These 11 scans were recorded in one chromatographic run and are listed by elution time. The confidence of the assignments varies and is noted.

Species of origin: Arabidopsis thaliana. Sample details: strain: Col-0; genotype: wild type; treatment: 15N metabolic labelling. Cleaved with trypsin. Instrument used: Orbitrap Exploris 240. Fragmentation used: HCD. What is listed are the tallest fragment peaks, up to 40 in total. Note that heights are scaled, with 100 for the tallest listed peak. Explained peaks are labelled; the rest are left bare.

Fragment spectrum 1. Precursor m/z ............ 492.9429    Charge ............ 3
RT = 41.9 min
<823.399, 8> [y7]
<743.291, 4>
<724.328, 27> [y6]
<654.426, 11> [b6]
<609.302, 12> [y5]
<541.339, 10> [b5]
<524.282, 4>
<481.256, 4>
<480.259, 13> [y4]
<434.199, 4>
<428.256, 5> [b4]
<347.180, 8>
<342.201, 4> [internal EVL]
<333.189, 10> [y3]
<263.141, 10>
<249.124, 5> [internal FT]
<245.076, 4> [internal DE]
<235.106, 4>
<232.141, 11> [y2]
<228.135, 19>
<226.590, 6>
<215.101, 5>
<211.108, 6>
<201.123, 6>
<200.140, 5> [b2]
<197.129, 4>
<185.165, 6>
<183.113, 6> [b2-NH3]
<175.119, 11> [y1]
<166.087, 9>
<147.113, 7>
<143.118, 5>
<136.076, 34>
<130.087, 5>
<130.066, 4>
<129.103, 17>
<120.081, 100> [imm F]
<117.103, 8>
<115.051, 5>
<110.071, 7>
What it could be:
1. AKEVLIVDEFTGR, probability 99%
Elemental formula: C66H109N17O21 | Precursor error: +5.7 ppm

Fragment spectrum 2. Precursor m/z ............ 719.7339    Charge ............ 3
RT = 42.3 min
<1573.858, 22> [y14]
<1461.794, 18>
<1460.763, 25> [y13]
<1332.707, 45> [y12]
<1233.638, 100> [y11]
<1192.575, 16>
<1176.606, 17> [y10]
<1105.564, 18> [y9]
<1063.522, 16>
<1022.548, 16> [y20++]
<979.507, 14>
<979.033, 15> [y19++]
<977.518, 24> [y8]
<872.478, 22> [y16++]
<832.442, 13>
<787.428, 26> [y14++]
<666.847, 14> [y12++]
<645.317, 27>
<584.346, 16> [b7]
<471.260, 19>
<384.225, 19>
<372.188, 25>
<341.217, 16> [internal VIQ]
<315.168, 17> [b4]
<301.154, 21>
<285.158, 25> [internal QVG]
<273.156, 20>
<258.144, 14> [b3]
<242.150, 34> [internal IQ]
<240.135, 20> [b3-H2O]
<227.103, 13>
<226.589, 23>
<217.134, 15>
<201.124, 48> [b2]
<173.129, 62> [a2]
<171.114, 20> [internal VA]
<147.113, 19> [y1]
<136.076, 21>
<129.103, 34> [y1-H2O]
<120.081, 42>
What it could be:
1. LSGGVAVIQVGAQTETELKEK, probability 99%
Elemental formula: C93H161N25O33 | Precursor error: +5.1 ppm

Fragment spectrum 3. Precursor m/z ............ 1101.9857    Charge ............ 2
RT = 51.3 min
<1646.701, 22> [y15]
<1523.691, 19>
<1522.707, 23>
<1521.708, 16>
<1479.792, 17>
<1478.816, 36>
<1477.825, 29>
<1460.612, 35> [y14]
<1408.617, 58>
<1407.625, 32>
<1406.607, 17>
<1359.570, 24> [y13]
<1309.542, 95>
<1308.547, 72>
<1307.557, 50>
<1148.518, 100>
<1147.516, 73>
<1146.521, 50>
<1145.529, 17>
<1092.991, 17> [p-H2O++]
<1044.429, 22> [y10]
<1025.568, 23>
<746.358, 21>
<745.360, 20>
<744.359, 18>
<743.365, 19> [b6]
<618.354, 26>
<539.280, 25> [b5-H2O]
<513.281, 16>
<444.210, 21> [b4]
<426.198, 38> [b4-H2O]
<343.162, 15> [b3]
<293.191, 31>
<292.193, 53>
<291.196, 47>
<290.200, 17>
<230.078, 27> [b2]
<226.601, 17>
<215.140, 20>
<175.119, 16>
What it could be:
1. DNLTLWTSDISEEGGDDAHK, probability 90%
Elemental formula: C92H139N25O38 | Precursor error: -6.6 ppm

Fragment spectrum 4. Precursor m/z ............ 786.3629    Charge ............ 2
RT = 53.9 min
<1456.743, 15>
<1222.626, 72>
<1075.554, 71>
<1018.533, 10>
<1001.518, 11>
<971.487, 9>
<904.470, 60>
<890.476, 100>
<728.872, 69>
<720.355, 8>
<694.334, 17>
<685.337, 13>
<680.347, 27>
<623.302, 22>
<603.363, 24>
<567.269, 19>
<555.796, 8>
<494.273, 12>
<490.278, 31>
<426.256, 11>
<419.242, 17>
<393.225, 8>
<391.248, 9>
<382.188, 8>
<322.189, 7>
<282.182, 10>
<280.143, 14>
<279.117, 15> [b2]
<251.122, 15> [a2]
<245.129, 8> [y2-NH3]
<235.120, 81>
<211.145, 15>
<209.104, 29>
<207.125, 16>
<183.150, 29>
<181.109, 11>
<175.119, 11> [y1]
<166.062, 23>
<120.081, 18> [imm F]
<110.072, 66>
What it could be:
1. MFVLDEADEM(+15.99)LSR, probability 60%

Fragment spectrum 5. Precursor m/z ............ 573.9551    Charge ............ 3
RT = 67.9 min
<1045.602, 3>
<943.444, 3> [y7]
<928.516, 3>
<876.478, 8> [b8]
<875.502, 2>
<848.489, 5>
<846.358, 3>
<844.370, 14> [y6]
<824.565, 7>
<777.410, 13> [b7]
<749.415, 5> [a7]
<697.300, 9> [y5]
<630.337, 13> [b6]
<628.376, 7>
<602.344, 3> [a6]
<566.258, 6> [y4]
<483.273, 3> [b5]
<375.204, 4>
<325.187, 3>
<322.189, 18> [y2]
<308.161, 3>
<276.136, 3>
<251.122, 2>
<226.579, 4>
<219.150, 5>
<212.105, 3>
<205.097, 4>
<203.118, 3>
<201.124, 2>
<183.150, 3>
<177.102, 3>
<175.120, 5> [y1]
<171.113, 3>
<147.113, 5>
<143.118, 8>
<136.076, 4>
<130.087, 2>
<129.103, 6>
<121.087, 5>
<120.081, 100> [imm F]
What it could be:
1. RPASAFFVFMEDFR, probability 99%
Elemental formula: C81H114N20O20S | Precursor error: +11.4 ppm

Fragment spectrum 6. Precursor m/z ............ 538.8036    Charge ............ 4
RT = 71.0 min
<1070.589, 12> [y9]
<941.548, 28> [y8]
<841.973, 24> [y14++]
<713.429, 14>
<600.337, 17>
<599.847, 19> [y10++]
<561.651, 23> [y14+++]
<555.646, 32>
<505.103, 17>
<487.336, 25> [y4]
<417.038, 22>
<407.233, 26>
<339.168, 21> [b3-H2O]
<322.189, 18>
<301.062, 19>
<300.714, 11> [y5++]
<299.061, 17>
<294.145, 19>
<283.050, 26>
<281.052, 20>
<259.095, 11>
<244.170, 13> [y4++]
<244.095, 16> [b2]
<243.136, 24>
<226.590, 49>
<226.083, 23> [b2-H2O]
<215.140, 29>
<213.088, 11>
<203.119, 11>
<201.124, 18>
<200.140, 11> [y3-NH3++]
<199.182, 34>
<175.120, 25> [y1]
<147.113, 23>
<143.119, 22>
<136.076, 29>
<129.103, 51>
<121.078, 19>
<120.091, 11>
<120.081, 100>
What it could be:
1. ENLIEELLKEPDELAIKR, probability 90%
Elemental formula: C95H162N24O32 | Precursor error: +3.1 ppm

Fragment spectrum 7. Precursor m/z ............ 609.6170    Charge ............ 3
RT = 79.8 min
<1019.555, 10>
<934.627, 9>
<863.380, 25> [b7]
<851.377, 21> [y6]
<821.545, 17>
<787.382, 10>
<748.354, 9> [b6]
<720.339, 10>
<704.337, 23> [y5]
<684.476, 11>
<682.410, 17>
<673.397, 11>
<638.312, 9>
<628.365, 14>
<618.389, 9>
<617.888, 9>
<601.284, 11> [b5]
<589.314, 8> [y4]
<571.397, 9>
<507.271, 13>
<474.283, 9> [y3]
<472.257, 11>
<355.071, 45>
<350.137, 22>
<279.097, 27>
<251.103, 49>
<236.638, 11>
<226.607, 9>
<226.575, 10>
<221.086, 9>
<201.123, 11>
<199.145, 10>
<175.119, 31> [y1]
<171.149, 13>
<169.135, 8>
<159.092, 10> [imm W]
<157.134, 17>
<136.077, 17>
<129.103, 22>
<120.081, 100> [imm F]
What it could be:
1. DEKDLFDIM(+15.99)DDWLR, probability 99%
Elemental formula: C80H119N19O28S | Precursor error: +5.4 ppm
Probably co-isolated: DYAIEGGSVLHLVLALR [z=3] - b2 279.10 | b3 350.14 | y5 571.40 | y6 684.48 | y8 934.63

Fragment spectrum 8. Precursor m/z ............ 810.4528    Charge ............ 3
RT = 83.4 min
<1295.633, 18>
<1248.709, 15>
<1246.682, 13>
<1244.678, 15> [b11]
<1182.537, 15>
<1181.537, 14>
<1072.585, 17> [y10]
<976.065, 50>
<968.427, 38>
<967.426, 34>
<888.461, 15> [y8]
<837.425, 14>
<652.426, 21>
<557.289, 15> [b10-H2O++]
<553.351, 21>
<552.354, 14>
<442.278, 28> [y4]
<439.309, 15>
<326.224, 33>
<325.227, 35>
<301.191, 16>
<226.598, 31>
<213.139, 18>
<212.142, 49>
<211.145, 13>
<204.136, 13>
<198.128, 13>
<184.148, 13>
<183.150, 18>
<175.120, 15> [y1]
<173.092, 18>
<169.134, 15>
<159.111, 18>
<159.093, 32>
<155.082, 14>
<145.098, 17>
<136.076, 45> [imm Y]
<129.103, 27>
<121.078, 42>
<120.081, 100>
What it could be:
1. RSVYEPLQTGLIAIDSMIPIGR, probability 60%

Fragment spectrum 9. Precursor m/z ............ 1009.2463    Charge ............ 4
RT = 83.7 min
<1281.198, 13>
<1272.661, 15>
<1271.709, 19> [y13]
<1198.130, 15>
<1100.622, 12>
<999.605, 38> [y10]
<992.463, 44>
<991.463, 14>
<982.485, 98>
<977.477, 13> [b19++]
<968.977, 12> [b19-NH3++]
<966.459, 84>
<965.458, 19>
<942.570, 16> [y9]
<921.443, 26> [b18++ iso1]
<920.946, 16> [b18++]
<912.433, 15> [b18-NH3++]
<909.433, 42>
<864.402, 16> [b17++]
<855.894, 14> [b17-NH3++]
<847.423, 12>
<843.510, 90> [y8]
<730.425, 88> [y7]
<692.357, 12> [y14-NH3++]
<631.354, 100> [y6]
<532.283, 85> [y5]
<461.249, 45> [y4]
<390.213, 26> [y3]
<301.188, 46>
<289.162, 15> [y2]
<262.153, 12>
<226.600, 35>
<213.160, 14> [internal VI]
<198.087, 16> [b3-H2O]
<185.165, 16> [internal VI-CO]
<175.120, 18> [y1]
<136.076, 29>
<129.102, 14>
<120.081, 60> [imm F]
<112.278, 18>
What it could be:
1. GTGIGGGNDEREQTLNQLLTEMDGFEGNTGVIVVAATNR, probability 90%
Elemental formula: C167H273N51O63S | Precursor error: +2.8 ppm

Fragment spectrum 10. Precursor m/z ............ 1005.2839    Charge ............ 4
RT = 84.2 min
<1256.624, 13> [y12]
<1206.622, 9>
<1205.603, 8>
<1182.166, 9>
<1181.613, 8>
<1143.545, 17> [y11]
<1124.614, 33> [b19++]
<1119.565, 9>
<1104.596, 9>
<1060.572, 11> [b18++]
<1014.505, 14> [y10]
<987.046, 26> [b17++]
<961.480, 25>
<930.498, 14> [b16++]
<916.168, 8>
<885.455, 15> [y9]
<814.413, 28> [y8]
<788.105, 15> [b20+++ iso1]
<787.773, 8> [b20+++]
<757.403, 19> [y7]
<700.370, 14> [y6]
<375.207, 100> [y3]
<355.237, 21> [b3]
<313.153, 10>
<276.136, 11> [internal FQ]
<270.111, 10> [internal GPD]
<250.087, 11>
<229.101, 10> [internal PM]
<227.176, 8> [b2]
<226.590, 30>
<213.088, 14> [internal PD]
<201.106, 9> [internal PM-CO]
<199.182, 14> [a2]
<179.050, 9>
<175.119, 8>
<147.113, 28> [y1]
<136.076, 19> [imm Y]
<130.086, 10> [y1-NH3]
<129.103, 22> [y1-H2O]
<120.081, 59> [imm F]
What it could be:
1. LIQPLKDKYPNISYADLFQLASATAIEEAGGPDIPMK, probability 90%
Elemental formula: C183H289N43O56S | Precursor error: +6.4 ppm

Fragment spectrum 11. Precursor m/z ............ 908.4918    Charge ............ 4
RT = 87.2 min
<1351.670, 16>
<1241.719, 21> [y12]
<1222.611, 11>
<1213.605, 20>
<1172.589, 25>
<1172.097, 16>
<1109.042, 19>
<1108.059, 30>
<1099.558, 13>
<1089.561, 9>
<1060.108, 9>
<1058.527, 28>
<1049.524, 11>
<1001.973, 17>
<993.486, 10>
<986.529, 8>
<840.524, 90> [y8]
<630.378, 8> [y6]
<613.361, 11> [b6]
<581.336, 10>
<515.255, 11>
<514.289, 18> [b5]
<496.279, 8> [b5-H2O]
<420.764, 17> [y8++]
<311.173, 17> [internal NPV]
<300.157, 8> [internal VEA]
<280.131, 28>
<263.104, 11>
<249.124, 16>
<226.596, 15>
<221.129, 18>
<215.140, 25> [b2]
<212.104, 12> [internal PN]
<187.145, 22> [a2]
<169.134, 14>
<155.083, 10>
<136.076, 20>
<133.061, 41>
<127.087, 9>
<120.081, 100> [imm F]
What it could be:
1. TLVEAVAENC(+57.02)PNAFIHIISNPVNSTVPIAAEVLK, probability 60%